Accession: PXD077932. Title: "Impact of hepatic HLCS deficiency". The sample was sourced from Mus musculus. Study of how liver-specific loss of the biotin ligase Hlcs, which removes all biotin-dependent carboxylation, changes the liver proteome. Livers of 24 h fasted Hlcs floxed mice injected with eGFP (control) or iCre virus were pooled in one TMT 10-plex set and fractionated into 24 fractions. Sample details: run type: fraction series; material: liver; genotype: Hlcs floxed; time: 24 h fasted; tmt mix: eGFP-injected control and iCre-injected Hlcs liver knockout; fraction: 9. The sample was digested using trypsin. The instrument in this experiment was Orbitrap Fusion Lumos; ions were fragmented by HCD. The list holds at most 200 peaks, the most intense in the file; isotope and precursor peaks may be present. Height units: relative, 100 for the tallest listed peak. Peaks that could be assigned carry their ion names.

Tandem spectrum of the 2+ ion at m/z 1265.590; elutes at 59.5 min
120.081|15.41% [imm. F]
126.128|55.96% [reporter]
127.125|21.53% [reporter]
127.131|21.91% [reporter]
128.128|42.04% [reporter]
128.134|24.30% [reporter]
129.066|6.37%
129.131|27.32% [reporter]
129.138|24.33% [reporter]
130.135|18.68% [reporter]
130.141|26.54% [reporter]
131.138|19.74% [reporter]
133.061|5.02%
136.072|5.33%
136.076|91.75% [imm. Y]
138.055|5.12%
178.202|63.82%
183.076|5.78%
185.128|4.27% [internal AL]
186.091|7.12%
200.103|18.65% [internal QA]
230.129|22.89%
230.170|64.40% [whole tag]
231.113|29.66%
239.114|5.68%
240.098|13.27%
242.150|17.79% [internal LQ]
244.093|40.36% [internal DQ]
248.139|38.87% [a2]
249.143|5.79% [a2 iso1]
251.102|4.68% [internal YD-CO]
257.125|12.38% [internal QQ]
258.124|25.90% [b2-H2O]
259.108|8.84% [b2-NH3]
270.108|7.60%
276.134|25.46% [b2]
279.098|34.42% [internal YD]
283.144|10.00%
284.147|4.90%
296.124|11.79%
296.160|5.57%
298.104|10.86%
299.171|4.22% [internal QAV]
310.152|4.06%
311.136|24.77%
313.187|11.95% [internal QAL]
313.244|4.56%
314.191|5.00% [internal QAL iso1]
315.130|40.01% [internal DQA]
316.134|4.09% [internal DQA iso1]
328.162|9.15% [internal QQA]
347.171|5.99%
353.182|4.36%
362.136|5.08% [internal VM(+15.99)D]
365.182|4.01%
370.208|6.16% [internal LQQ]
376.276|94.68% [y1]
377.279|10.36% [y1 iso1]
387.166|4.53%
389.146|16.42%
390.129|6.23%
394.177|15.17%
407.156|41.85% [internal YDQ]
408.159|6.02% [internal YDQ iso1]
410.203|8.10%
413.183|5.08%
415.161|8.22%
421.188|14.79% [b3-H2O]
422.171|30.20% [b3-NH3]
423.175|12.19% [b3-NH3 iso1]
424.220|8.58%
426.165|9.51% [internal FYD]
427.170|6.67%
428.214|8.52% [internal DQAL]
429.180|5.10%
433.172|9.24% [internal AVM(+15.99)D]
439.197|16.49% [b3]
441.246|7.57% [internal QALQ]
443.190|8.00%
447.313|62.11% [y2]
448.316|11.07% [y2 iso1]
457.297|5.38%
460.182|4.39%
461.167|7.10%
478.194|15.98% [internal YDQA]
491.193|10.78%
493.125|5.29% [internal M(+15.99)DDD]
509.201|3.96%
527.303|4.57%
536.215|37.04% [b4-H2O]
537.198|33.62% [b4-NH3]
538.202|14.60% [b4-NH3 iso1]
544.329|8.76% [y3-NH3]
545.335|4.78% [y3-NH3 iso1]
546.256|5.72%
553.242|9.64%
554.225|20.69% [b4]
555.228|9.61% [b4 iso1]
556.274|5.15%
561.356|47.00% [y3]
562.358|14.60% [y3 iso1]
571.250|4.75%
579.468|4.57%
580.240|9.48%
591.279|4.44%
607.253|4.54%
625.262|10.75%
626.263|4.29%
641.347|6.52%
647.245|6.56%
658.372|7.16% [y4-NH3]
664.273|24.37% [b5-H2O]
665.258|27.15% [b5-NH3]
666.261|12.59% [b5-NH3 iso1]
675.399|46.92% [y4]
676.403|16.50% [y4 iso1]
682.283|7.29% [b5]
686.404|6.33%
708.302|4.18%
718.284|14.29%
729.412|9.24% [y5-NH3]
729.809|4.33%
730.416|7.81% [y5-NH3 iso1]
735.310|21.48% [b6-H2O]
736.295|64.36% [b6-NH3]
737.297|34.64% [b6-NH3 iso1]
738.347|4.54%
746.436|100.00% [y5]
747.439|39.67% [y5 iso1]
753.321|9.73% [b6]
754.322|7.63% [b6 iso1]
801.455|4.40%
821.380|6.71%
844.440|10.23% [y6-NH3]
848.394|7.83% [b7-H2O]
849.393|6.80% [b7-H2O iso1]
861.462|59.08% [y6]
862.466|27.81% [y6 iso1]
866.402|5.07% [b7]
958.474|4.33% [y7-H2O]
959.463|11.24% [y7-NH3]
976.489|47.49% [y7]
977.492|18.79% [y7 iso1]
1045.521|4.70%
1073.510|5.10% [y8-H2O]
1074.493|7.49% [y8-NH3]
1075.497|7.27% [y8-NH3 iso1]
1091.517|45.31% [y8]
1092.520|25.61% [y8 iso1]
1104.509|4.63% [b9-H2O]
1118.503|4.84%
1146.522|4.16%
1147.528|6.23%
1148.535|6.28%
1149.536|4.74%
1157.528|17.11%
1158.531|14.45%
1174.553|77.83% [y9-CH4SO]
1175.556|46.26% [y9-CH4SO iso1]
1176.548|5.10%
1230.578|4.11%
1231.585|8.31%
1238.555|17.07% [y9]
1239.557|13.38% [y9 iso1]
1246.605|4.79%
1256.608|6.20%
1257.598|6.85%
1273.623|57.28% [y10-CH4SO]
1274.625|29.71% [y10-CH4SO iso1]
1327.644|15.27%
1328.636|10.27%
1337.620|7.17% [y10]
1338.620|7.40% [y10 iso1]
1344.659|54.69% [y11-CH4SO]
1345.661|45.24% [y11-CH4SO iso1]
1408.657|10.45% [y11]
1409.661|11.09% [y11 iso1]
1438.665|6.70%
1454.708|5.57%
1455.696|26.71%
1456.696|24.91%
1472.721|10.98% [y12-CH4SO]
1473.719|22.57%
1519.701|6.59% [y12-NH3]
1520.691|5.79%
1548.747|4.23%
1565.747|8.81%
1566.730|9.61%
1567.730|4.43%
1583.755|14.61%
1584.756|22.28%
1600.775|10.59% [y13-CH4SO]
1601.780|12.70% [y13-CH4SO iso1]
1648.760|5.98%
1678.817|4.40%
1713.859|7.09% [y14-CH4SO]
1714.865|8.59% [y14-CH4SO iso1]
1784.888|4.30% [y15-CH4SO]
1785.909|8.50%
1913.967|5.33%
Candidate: QFYDQALQQAVM(+15.99)DDDANNAK(+229.16)
Est. probability: 0.99
Competing matches: none
Molecular formula: C104[13C]4H165N28[15N]O39S; Calculated mass: 2529.1645 Da; Bonds covered: 17 of 19; Protein's organism: Mus musculus; Measured neutral mass: 2529.165 Da; Order taken from the database: Q1-F2